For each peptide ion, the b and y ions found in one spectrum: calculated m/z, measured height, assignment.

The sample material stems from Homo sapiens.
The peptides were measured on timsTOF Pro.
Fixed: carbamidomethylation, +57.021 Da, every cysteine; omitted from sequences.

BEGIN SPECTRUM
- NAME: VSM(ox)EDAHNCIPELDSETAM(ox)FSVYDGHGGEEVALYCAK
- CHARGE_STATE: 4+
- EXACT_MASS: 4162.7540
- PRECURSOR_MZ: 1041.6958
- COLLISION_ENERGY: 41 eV
| mass | relative abundance | label |
| :--- | :--- | :--- |
| 327.668 | 30 | y5++ |
| 378.181 | 45 | y3+ |
| 450.679 | 64 | b8++ |
| 530.695 | 88 | b9++ |
| 541.244 | 29 | y4+ |
| 578.213 | 43 | b5+ |
| 587.237 | 63 | b10++ |
| 635.763 | 39 | b11++ |
| 649.250 | 14 | b6+ |
| 654.328 | 39 | y5+ |
| 667.314 | 92 | y12++ |
| 695.825 | 87 | y13++ |
| 700.284 | 78 | b12++ |
| 756.827 | 55 | b13++ |
| 786.309 | 63 | b7+ |
| 814.340 | 50 | b14++ |
| 824.433 | 53 | y7+ |
| 834.870 | 48 | y15++ |
| 857.856 | 39 | b15++ |
| 884.404 | 37 | y16++ |
| 922.377 | 47 | b16++ |
| 927.920 | 47 | y17++ |
| 953.476 | 32 | y8+ |
| 972.901 | 25 | b17++ |
| 1001.454 | 39 | y18++ |
| 1008.420 | 65 | b18++ |
| 1060.382 | 33 | b9+ |
| 1074.972 | 99 | y19++ |
| 1110.490 | 67 | y20++ |
| 1155.472 | 28 | b20++ |
| 1161.014 | 84 | y21++ |
| 1173.466 | 40 | b10+ |
| 1196.562 | 59 | y11+ |
| 1225.536 | 100 | y22++ |
| 1269.052 | 30 | y23++ |
| 1326.565 | 72 | y24++ |
| 1383.107 | 23 | y25++ |
| 1496.155 | 55 | y27++ |
END SPECTRUM

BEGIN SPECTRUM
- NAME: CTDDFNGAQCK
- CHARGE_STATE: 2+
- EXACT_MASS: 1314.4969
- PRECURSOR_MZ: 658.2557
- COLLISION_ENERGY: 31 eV
| mass | relative abundance | label |
| :--- | :--- | :--- |
| 262.086 | 76 | b2+ |
| 307.143 | 73 | y2+ |
| 377.113 | 57 | b3+ |
| 435.202 | 6 | y3+ |
| 492.139 | 98 | b4+ |
| 506.239 | 37 | y4+ |
| 563.261 | 67 | y5+ |
| 639.208 | 77 | b5+ |
| 677.304 | 50 | y6+ |
| 753.251 | 23 | b6+ |
| 810.272 | 51 | b7+ |
| 824.372 | 89 | y7+ |
| 881.309 | 68 | b8+ |
| 939.399 | 90 | y8+ |
| 1009.368 | 34 | b9+ |
| 1054.426 | 100 | y9+ |
| 1155.474 | 27 | y10+ |
| 1169.399 | 42 | b10+ |
END SPECTRUM

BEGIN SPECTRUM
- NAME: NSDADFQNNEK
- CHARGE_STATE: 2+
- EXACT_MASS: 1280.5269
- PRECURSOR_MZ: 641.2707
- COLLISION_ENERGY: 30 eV
| mass | relative abundance | label |
| :--- | :--- | :--- |
| 202.082 | 56 | b2+ |
| 317.109 | 70 | b3+ |
| 388.146 | 63 | b4+ |
| 390.198 | 52 | y3+ |
| 503.173 | 67 | b5+ |
| 504.241 | 100 | y4+ |
| 632.300 | 50 | y5+ |
| 650.242 | 39 | b6+ |
| 779.368 | 60 | y6+ |
| 894.395 | 64 | y7+ |
| 965.432 | 72 | y8+ |
| 1080.459 | 41 | y9+ |
| 1135.429 | 32 | b10+ |
END SPECTRUM

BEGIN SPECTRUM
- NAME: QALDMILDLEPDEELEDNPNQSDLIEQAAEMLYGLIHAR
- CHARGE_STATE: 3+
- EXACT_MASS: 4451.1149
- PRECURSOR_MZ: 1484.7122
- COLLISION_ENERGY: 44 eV
| mass | relative abundance | label |
| :--- | :--- | :--- |
| 383.215 | 100 | y3+ |
| 428.214 | 34 | b4+ |
| 666.405 | 45 | y6+ |
| 672.339 | 77 | b6+ |
| 672.858 | 95 | y12++ |
| 785.423 | 64 | b7+ |
| 829.468 | 67 | y7+ |
| 900.450 | 57 | b8+ |
| 914.493 | 83 | y16++ |
| 942.552 | 72 | y8+ |
| 1013.534 | 46 | b9+ |
| 1015.522 | 48 | y18++ |
| 1142.576 | 7 | b10+ |
| 1273.672 | 22 | y11+ |
| 1299.635 | 50 | y23++ |
END SPECTRUM

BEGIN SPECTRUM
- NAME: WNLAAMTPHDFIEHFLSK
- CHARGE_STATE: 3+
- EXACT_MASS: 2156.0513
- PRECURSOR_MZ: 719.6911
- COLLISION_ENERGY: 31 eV
| mass | relative abundance | label |
| :--- | :--- | :--- |
| 301.130 | 23 | b2+ |
| 347.229 | 30 | y3+ |
| 414.214 | 36 | b3+ |
| 485.251 | 53 | b4+ |
| 494.297 | 17 | y4+ |
| 510.779 | 59 | y8++ |
| 556.288 | 28 | b5+ |
| 568.293 | 47 | y9++ |
| 631.356 | 21 | y5+ |
| 636.822 | 26 | y10++ |
| 685.349 | 41 | y11++ |
| 735.872 | 21 | y12++ |
| 801.393 | 29 | y13++ |
| 836.911 | 74 | y14++ |
| 872.430 | 100 | y15++ |
| 928.972 | 33 | y16++ |
END SPECTRUM

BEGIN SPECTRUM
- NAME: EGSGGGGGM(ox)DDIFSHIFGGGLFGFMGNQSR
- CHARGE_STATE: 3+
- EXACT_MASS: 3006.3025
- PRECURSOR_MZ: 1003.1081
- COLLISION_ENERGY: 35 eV
| mass | relative abundance | label |
| :--- | :--- | :--- |
| 504.252 | 94 | y4+ |
| 561.274 | 91 | y5+ |
| 692.314 | 47 | y6+ |
| 839.383 | 54 | y7+ |
| 840.852 | 76 | b17++ |
| 869.362 | 100 | b18++ |
| 896.404 | 62 | y8+ |
| 926.384 | 8 | b20++ |
| 936.300 | 31 | b11+ |
| 979.970 | 39 | y18++ |
| 1043.473 | 54 | y9+ |
| 1049.384 | 17 | b12+ |
| 1151.539 | 9 | y21++ |
| 1158.505 | 60 | b24++ |
END SPECTRUM

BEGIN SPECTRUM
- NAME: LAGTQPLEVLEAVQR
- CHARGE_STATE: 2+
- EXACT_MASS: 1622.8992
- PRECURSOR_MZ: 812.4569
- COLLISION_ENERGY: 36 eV
| mass | relative abundance | label |
| :--- | :--- | :--- |
| 242.150 | 11 | b3+ |
| 303.178 | 20 | y2+ |
| 343.198 | 68 | b4+ |
| 402.246 | 9 | y3+ |
| 471.256 | 100 | b5+ |
| 473.283 | 26 | y4+ |
| 568.309 | 15 | b6+ |
| 602.326 | 44 | y5+ |
| 681.393 | 21 | b7+ |
| 715.410 | 31 | y6+ |
| 810.436 | 11 | b8+ |
| 814.478 | 66 | y7+ |
| 909.504 | 17 | b9+ |
| 943.521 | 28 | y8+ |
| 1022.588 | 6 | b10+ |
| 1056.605 | 16 | y9+ |
| 1151.631 | 1 | b11+ |
| 1153.658 | 93 | y10+ |
| 1222.668 | 5 | b12+ |
| 1281.716 | 7 | y11+ |
| 1321.736 | 7 | b13+ |
| 1439.785 | 8 | y13+ |
END SPECTRUM

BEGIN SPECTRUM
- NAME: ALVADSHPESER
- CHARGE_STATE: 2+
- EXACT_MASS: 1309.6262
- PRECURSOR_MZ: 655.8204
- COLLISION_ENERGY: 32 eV
| mass | relative abundance | label |
| :--- | :--- | :--- |
| 284.197 | 47 | b3+ |
| 355.234 | 28 | b4+ |
| 391.194 | 41 | y3+ |
| 470.261 | 15 | b5+ |
| 520.236 | 30 | y4+ |
| 557.293 | 54 | b6+ |
| 617.289 | 80 | y5+ |
| 694.352 | 55 | b7+ |
| 754.348 | 85 | y6+ |
| 791.405 | 39 | b8+ |
| 841.380 | 50 | y7+ |
| 920.447 | 8 | b9+ |
| 956.407 | 50 | y8+ |
| 1027.444 | 100 | y9+ |
| 1126.512 | 71 | y10+ |
END SPECTRUM

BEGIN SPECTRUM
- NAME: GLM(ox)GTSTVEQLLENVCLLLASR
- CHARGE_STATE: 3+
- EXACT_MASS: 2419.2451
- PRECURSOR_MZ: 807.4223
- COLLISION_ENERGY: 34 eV
| mass | relative abundance | label |
| :--- | :--- | :--- |
| 333.188 | 66 | y3+ |
| 672.440 | 66 | y6+ |
| 832.471 | 58 | y7+ |
| 1020.467 | 66 | b10+ |
| 1133.551 | 100 | b11+ |
| 1287.709 | 26 | y11+ |
END SPECTRUM

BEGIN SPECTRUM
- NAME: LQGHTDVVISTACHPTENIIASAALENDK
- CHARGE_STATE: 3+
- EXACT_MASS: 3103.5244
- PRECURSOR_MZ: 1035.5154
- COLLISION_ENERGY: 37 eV
| mass | relative abundance | label |
| :--- | :--- | :--- |
| 436.230 | 44 | b4+ |
| 505.225 | 41 | y4+ |
| 618.309 | 64 | y5+ |
| 689.346 | 100 | y6+ |
| 850.442 | 84 | b8+ |
| 918.453 | 33 | y9+ |
| 980.963 | 39 | b18++ |
| 1037.505 | 28 | b19++ |
| 1177.586 | 56 | y22++ |
END SPECTRUM

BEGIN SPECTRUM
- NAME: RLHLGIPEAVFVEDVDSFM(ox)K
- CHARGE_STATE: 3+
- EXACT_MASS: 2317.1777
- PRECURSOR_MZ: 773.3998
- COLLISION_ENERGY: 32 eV
| mass | relative abundance | label |
| :--- | :--- | :--- |
| 345.724 | 53 | b6++ |
| 458.772 | 64 | b8++ |
| 494.290 | 57 | b9++ |
| 520.335 | 90 | b4+ |
| 528.249 | 27 | y4+ |
| 543.245 | 34 | y9++ |
| 543.825 | 85 | b10++ |
| 616.779 | 44 | y10++ |
| 617.359 | 100 | b11++ |
| 643.276 | 47 | y5+ |
| 666.893 | 12 | b12++ |
| 690.441 | 58 | b6+ |
| 701.832 | 43 | y12++ |
| 731.414 | 52 | b13++ |
| 742.344 | 97 | y6+ |
| 788.928 | 43 | b14++ |
| 814.879 | 70 | y14++ |
| 838.462 | 56 | b15++ |
| 857.371 | 41 | y7+ |
| 895.975 | 16 | b16++ |
| 986.414 | 15 | y8+ |
| 987.573 | 46 | b9+ |
| 1085.482 | 41 | y9+ |
| 1086.642 | 63 | b10+ |
| 1232.550 | 22 | y10+ |
| 1233.710 | 47 | b11+ |
| 1332.779 | 18 | b12+ |
END SPECTRUM

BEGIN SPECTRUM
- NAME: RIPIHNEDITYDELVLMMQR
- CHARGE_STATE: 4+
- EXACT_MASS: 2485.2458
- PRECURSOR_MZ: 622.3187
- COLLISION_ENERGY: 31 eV
| mass | relative abundance | label |
| :--- | :--- | :--- |
| 303.178 | 18 | y2+ |
| 339.675 | 25 | y5++ |
| 366.219 | 2 | b6++ |
| 389.209 | 26 | y6++ |
| 430.741 | 24 | b7++ |
| 434.218 | 51 | y3+ |
| 480.329 | 45 | b4+ |
| 488.254 | 50 | b8++ |
| 544.796 | 24 | b9++ |
| 565.258 | 68 | y4+ |
| 595.320 | 52 | b10++ |
| 617.388 | 52 | b5+ |
| 676.852 | 18 | b11++ |
| 678.343 | 100 | y5+ |
| 731.431 | 19 | b6+ |
| 734.365 | 22 | b12++ |
| 777.411 | 45 | y6+ |
| 798.886 | 69 | b13++ |
| 855.428 | 39 | b14++ |
| 860.474 | 9 | b7+ |
| 890.495 | 33 | y7+ |
| 975.501 | 12 | b8+ |
| 1019.538 | 30 | y8+ |
| 1088.585 | 17 | b9+ |
| 1189.632 | 8 | b10+ |
| 1352.696 | 20 | b11+ |
END SPECTRUM

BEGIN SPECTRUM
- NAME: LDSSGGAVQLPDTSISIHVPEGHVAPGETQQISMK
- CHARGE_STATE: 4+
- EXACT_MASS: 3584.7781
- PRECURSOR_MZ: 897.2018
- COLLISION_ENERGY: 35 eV
| mass | relative abundance | label |
| :--- | :--- | :--- |
| 316.150 | 100 | b3+ |
| 365.185 | 43 | y3+ |
| 517.225 | 97 | b6+ |
| 559.779 | 81 | y10++ |
| 588.262 | 29 | b7+ |
| 687.331 | 55 | b8+ |
| 815.389 | 71 | b9+ |
| 854.920 | 69 | y16++ |
| 928.473 | 28 | b10+ |
| 1118.551 | 66 | y10+ |
| 1189.588 | 48 | y11+ |
END SPECTRUM